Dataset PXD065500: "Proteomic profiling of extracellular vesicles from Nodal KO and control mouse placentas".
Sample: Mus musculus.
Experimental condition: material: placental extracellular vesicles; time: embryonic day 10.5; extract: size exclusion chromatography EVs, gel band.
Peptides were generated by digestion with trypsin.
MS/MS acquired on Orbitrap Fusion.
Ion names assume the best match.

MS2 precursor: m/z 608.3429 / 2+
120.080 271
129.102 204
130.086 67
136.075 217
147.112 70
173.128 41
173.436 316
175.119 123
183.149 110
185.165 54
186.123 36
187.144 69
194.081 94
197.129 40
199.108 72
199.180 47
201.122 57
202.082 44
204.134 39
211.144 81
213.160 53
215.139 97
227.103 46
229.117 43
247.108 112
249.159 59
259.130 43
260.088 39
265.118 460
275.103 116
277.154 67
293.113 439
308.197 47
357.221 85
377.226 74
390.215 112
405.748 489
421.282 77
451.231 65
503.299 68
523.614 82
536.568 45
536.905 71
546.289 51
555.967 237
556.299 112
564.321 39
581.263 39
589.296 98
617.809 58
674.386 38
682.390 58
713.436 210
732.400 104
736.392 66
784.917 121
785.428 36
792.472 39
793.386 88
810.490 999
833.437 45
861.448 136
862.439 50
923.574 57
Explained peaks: 147.112 [y1 +K], 204.134 [y2 +G], 390.215 [y3 +W], 503.299 [y4 +I], 713.436 [y6 +PL], 357.221 [y6(2+)], 810.490 [y7 +P], 405.748 [y7(2+)], 923.574 [y8 +I], 293.113 [b2 +EY], 129.102 [y1-H2O], 130.086 [y1-NH3], 186.123 [y2-H2O], 275.103 [b2-H2O], 265.118 [a2], 183.149 [int(IP-CO)], 211.144 [int(IP)], 249.159 [int(YI-CO)], 277.154 [int(YI)], 308.197 [int(IPP)], 421.282 [int(IPPL)], 136.075 [imm. Y]
Ranked matches:
  EYIPPLIWGK (very high, 99%)
Mods: none; Chemical formula: C61H90N12O14; Bond coverage: 7 of 9; Protein: Monoacylglycerol lipase ABHD2 (Abhd2, Q9QXM0); Taxon: Mus musculus